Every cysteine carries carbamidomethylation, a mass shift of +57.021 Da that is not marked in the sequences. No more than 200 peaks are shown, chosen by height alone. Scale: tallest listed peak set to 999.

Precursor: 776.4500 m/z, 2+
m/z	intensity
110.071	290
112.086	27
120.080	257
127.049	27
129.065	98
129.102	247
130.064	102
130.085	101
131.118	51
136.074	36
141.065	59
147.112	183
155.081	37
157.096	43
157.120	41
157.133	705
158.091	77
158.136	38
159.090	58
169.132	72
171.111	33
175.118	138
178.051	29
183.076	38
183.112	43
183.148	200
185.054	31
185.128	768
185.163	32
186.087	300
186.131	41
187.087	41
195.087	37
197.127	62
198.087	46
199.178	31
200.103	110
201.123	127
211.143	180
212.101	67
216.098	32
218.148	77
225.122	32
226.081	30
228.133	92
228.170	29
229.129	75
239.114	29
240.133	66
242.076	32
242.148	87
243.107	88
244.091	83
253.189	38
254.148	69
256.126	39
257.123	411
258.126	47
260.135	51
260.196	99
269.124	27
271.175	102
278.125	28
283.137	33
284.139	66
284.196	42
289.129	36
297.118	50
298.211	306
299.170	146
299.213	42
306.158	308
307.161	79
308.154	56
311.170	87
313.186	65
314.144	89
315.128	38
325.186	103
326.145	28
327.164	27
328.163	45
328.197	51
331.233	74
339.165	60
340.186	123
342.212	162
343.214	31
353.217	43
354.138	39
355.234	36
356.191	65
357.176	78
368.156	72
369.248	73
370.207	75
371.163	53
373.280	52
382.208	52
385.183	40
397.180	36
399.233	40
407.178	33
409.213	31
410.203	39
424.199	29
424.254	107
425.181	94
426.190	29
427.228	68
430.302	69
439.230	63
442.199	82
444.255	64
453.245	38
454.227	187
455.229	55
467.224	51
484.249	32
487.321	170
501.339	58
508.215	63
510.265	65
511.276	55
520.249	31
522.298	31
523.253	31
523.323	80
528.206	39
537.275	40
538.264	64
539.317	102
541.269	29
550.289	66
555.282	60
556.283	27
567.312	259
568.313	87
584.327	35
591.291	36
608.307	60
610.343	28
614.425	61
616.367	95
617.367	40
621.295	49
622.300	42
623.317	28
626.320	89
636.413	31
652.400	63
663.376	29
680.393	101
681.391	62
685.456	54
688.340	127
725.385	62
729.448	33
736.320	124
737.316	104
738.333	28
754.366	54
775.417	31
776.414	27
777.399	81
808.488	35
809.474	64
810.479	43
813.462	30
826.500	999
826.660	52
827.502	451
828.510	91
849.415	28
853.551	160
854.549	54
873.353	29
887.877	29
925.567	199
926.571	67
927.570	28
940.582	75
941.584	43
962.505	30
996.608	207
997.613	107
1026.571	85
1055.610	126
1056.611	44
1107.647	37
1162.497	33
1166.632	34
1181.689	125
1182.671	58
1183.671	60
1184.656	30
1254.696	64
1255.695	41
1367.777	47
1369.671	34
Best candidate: AILAQDSPAALAVLAK - 90%
Modifications: none
Elemental formula: C70H122N18O21
Mass error: -11.4 ppm
Intensity explained: 25%
Backbone bonds with an ion: 13 of 15
Protein: DNA polymerase III subunit gamma/tau (dnaX, A0A0K2G706)
Species: Nitrospira moscoviensis
Observed mass: 1550.885 Da
Fragment ions: 147.112: y1, 218.148: y2, 331.233: y3, 430.302: y4, 501.339: y5, 614.425: y6, 685.456: y7, 853.551: y9, 940.582: y10, 1055.610: y11, 1183.671: y12, 1254.696: y13, 1367.777: y14, 185.128: b2, 298.211: b3, 369.248: b4, 129.102: y1-H2O, 130.085: y1-NH3, 201.123: y2-NH3, 1166.632: y12-NH3, 157.133: a2, 240.133: internal-PAA, 256.126: internal-SPA, 284.196: internal-LAV, 313.186: internal-LAQ, 315.128: internal-AQD, 327.164: internal-SPAA, 353.217: internal-PAAL, 355.234: internal-ALAV, 424.254: internal-PAALA, 523.323: internal-PAALAV, 158.136: a2 iso1, 186.131: b2 iso1, 299.213: b3 iso1, 854.549: y9 iso1, 941.584: y10 iso1, 1056.611: y11 iso1, 1255.695: y13 iso1
Apparently also in the isolation window: ALGGAGQAVPIENLLK (2+, m/z 775.94): 242.148: b3, 260.196: y2, 299.170: b4, 370.207: b5, 373.280: y3, 427.228: b6, 487.321: y4, 616.367: y5, 626.320: b8, 729.448: y6, 826.500: y7, 925.567: y8, 996.608: y9, 1181.689: y11

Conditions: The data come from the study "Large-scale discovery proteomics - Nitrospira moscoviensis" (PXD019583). Species sampled: Nitrospira moscoviensis. Enzymatic digestion was performed using trypsin. The experiment used Q Exactive as its mass spectrometer.